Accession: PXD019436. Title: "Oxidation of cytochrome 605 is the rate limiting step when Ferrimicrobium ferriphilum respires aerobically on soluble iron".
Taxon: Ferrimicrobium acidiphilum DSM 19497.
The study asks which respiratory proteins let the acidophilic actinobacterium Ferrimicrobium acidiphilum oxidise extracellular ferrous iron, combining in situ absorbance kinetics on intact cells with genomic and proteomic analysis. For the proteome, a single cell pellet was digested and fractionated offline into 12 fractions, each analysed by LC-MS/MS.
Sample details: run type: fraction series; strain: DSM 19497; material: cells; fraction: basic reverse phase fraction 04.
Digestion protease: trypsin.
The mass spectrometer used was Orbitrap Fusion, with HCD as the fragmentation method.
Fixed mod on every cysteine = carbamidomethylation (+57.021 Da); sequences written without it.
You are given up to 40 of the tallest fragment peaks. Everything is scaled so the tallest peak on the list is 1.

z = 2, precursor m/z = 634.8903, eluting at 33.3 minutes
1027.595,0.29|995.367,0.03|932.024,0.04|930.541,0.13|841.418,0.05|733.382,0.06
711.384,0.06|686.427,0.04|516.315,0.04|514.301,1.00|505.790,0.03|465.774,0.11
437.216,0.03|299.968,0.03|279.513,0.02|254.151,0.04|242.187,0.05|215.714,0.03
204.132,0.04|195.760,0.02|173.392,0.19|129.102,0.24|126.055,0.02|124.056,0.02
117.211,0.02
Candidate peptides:
1. LKPPFGIAQLGK (highly likely, 90%)
Chemical formula: C61H101N15O14; Precursor error: +0.6 ppm; Share of listed intensity explained: 75%; Backbone bonds with an ion: 5 of 11; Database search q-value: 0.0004; Organism: Ferrimicrobium acidiphilum; Measured neutral mass: 1267.766 Da
Fragment ions: y1-H2O (129.102); y2 (204.132); b2 (242.187); y9++ (465.774); y10-NH3++ (505.790); y10++ (514.301); y5 (516.315); y7 (686.427); y9 (930.541); y10 (1027.595)